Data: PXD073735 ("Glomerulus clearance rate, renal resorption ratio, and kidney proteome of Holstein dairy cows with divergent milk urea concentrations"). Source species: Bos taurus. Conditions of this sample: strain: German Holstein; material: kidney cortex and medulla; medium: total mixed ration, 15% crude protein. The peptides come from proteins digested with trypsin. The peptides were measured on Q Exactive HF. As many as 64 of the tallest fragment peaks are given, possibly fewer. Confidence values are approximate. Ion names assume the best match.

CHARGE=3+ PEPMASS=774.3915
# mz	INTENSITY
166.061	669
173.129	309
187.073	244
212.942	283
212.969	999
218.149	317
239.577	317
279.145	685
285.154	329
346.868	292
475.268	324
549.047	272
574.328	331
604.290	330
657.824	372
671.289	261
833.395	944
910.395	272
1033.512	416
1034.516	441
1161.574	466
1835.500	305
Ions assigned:
218.149  y2
604.290  y6
833.395  y8
1033.512  y10
1161.574  y11
166.061  b1
279.145  b2
475.268  b4
574.328  b5
1034.516  y10 iso1
Ranked matches:
* [Formyl]-HIPVVTQGSNVQSLTQDDGVAK - 0.35
Precursor neutral mass: 2320.153 Da